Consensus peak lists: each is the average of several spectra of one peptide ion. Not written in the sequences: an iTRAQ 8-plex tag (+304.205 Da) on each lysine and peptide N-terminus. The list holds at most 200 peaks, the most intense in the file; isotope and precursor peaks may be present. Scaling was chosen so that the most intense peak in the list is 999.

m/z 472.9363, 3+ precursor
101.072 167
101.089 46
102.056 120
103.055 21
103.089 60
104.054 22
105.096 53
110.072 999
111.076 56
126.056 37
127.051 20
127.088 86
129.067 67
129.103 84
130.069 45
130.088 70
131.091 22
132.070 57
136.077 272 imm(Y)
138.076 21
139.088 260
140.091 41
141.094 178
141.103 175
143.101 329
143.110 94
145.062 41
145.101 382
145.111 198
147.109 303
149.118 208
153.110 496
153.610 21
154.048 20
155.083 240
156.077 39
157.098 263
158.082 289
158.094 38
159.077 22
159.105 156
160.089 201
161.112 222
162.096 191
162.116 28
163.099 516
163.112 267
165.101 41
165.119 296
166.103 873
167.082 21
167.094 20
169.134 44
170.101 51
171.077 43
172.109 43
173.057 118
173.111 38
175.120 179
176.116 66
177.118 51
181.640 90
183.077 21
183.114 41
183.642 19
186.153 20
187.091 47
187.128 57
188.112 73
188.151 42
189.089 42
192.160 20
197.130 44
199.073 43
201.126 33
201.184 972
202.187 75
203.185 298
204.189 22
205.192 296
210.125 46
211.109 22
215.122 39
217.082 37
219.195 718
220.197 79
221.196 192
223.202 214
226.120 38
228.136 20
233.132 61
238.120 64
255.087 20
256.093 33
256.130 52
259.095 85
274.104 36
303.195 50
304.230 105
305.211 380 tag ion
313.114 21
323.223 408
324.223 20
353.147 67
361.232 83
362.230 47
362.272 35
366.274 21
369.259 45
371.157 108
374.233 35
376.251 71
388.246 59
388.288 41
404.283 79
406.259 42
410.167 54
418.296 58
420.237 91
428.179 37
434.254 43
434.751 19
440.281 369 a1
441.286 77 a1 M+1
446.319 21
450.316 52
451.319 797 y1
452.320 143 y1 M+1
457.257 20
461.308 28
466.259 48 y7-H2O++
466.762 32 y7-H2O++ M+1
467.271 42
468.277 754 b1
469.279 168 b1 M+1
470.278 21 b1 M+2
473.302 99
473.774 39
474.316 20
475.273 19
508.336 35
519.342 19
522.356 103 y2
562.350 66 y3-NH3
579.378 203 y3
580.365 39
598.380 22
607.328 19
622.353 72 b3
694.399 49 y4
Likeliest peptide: YPGTDGAK (99%)
Chemical formula: C49[13C]14H101N15[15N]2O19; Calculated mass: 1415.7870 Da; Intensity explained: 19%; Protein's organism: Escherichia coli; Residues whose order the peaks leave open: P2-G3

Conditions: Source organism: Escherichia coli. How were the ions fragmented? By HCD.